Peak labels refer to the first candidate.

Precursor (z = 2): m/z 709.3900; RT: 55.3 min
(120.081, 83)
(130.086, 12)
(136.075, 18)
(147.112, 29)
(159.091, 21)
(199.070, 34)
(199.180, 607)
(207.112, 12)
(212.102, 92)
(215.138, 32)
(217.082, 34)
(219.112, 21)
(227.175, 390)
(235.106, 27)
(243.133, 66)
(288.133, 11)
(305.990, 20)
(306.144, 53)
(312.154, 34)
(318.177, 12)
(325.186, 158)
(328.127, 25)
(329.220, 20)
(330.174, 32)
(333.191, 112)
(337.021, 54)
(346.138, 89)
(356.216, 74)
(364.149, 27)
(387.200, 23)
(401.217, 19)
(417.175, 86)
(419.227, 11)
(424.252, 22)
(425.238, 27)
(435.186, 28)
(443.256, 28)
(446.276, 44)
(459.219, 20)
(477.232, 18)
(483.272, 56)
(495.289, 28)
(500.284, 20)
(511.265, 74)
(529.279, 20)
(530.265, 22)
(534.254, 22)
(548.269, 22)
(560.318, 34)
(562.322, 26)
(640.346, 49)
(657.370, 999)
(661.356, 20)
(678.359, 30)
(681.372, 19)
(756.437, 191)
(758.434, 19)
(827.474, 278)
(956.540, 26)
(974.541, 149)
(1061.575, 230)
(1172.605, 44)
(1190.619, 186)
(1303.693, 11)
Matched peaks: 147.112 y1 +K, 333.191 y2 +W, 446.276 y3 +L, 560.318 y4 +N, 657.370 y5 +P, 756.437 y6 +V, 827.474 y7 +A, 974.541 y8 +F, 1061.575 y9 +S, 1190.619 y10 +E, 1303.693 y11 +L, 227.175 b2 +LL, 356.216 b3 +E, 661.356 b6 +SFA, 130.086 y1-NH3, 640.346 y5-NH3, 1172.605 y10-H2O, 425.238 b4-H2O, 199.180 a2, 199.070 ES-H2O internal, 207.112 SF-CO internal, 212.102 PN internal, 215.138 LE-CO internal, 217.082 ES internal, 219.112 FA internal, 235.106 SF internal, 243.133 LE internal, 288.133 SFA-H2O internal, 306.144 SFA internal, 318.177 FAV internal, 325.186 PNL internal, 346.138 ESF-H2O internal, 364.149 ESF internal, 424.252 VPNL internal, 435.186 ESFA internal, 477.232 LESF internal, 511.265 PNLW internal, 120.081 Imm-F, 159.091 Imm-W
Shortlist:
#1 LLESFAVPNLWK selected as M+1, 0.90
Modifications: none
Chemical formula: C69H105N15O17
Share of listed intensity explained: 86%
Bonds covered: 11 of 11
Protein match: Nicotinamide/nicotinic acid mononucleotide adenylyltransferase 1 (NMNAT1, Q9HAN9)
Organism: Homo sapiens

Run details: In terms of species, the sample is from Homo sapiens. The fragmentation method was HCD.